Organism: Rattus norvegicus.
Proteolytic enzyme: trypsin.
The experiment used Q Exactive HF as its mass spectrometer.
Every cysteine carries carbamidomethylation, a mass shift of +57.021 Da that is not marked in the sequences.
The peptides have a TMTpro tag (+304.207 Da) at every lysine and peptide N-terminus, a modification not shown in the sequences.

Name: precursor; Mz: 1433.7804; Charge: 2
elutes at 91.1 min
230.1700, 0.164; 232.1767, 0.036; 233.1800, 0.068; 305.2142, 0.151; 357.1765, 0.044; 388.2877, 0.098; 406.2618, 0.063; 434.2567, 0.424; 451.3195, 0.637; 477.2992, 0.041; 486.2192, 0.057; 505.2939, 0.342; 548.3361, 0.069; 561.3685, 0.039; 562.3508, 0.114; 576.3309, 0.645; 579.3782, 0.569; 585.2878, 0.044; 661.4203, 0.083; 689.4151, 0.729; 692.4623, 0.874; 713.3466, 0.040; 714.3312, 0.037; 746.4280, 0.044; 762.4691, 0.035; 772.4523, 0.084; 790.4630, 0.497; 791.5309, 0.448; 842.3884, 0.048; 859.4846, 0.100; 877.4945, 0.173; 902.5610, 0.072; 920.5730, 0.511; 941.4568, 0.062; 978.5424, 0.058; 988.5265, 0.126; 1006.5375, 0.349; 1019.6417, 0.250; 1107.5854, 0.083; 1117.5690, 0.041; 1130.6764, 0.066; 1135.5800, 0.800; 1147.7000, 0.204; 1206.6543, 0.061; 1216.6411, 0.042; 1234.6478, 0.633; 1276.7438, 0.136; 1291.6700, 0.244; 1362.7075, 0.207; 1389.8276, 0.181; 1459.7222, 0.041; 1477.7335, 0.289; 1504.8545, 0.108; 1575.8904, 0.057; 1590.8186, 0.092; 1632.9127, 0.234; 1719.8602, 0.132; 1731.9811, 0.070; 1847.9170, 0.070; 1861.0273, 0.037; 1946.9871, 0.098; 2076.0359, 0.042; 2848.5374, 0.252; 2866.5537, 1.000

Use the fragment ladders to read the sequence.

A neutral mass of 2865.546 Da follows from the precursor at m/z 1433.7804 with charge 2+.

y series, C-terminal residue first, counted from water plus a proton (19.018):
y1 451.3195: +432.3017 = K(+304.21)
y2 579.3782: +128.0587 = Q
y3 692.4623: +113.0841 = L/I
y4 791.5309: +99.0686 = V
y5 920.5730: +129.0421 = E
y6 1019.6417: +99.0687 = V
y7 1147.7000: +128.0583 = Q
y8 1276.7438: +129.0438 = E
y9 1389.8276: +113.0838 = L/I
y10 1504.8545: +115.0269 = D
y11 1575.8904: +71.0359 = A
y12 1632.9127: +57.0223 = G
y13 1731.9811: +99.0684 = V
y14 1861.0273: +129.0462 = E
Subtracting the last y ion from MH+: 1005.53 = an unread stretch

The b ions, taken from the N-terminus, build up from a proton (1.007):
b1 434.2567: +433.2494 = E with the terminal +304.21
b2 505.2939: +71.0372 = A
b3 576.3309: +71.0370 = A
b4 689.4151: +113.0842 = L/I
b5 790.4630: +101.0479 = T
b6 877.4945: +87.0315 = S
b7 1006.5375: +129.0430 = E
b8 1135.5800: +129.0425 = E
b9 1234.6478: +99.0678 = V
b10 1291.6700: +57.0222 = G
b11 1362.7075: +71.0375 = A
b12 1477.7335: +115.0260 = D
b13 1590.8186: +113.0851 = L/I
b14 1719.8602: +129.0416 = E
b15 1847.9170: +128.0568 = Q
b16 1946.9871: +99.0701 = V
b17 2076.0359: +129.0488 = E

EAALTSEEVGADLEQVEVLQK, calculated mass 2865.547 Da, is the peptide that was matched. The ladders do not distinguish L from I.

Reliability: 99%
Matched peaks:
cleaved tag	305.21
internal-EQV	357.18
a1	406.26
b1	434.26
y1	451.32
a2	477.30
internal-DLEQ	486.22
b2	505.29
a3	548.34
y2-H2O	561.37
y2-NH3	562.35
b3	576.33
y2	579.38
a4	661.42
b4	689.42
y3	692.46
a5	762.47
b5-H2O	772.45
b5	790.46
y4	791.53
b6-H2O	859.48
b6	877.49
y5-H2O	902.56
y5	920.57
a7	978.54
b7-H2O	988.53
b7	1006.54
y6	1019.64
a8	1107.59
b8-H2O	1117.57
y7-NH3	1130.68
b8	1135.58
y7	1147.70
a9	1206.65
b9-H2O	1216.64
b9	1234.65
y8	1276.74
b10	1291.67
b11	1362.71
y9	1389.83
b12-H2O	1459.72
b12	1477.73
y10	1504.85
y11	1575.89
b13	1590.82
y12	1632.91
b14	1719.86
y13	1731.98
b15	1847.92
y14	1861.03
b16	1946.99
b17	2076.04
precursor	2866.55